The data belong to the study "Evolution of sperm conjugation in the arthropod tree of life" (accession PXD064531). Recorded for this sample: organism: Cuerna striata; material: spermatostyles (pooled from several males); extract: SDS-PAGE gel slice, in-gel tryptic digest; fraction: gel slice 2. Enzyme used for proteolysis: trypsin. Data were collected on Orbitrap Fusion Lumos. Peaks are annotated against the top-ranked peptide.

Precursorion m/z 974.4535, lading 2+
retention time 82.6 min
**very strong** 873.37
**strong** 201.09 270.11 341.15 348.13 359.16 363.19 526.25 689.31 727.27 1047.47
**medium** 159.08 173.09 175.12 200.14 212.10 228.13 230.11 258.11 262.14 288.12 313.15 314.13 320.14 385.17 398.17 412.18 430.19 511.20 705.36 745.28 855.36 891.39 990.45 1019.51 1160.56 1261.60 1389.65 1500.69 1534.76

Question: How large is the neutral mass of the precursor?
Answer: 1946.892 Da, which is the difference m/z − 1.00728 multiplied by 2.

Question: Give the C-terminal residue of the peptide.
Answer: It is lysine (K).

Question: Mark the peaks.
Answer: 262.14 -> y_2 +DK, 363.19 -> y_3 +T, 526.25 -> y_4 +Y, 689.31 -> y_5 +Y, 891.39 -> y_6 +W[+15.9949], 990.45 -> y_7 +V, 1047.47 -> y_8 +G, 1160.56 -> y_9 +L, 1261.60 -> y_10 +T, 1389.65 -> y_12 +GA, 201.09 -> b_2 +AE, 288.12 -> b_3 +S, 430.19 -> b_5 +AA, 873.37 -> y_6-H2O, 1500.69 -> y_13-H2O, 270.11 -> b_3-H2O, 341.15 -> b_4-H2O, 412.18 -> b_5-H2O, 173.09 -> a_2, 159.08 -> internal-SA, 212.10 -> internal-SAA-H2O, 230.11 -> internal-SAA, 258.11 -> internal-AEG

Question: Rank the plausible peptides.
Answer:
1) AESAAEGATLGVW[+15.9949]YYTDK (very likely, 90%)

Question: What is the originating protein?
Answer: Cytosol aminopeptidase (g.23098, A0A1B6G7K8, Cuerna arida), residues 143 to 160.

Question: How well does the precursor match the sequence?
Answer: The error is +1.4 ppm relative to the theoretical m/z of 974.4522.